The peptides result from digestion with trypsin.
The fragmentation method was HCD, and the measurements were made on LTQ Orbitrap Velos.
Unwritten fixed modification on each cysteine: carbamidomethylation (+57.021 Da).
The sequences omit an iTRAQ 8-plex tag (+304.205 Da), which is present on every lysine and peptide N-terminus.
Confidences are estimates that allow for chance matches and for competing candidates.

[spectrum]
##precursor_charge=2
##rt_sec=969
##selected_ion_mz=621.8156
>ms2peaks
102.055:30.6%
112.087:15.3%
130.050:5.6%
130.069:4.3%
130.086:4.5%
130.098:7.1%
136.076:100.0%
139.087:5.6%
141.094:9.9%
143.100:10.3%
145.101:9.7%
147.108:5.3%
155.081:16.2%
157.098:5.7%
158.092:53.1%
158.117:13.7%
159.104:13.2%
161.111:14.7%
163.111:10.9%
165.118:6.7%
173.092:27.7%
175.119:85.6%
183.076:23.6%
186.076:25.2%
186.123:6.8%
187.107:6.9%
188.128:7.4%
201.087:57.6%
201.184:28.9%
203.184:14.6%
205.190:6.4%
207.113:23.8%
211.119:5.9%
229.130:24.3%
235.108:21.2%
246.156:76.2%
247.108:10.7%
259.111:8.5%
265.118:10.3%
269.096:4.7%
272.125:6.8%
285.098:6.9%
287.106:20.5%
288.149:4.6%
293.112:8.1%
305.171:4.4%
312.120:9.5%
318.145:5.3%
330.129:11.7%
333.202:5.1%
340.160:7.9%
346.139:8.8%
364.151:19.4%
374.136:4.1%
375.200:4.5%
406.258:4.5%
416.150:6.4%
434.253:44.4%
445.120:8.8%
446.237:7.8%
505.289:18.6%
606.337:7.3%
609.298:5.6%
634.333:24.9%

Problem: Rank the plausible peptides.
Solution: EAEYAEAR
Posterior probability: 0.99
Also possible: none in contention

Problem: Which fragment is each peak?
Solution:
102.06: imm E
112.09: imm R-NH3
136.08: imm Y
158.09: y1-NH3
173.09: int. AE-CO
175.12: y1
183.08: int. AE-H2O
201.09: int. AE
207.11: int. YA-CO
229.13: y2-NH3
235.11: int. YA
246.16: y2
265.12: int. EY-CO
272.13: int. AEA
293.11: int. EY
346.14: int. AEY-H2O
364.15: int. AEY
375.20: y3
406.26: a1
434.25: b1
446.24: y4
505.29: b2
606.34: a3
609.30: y5
634.33: b3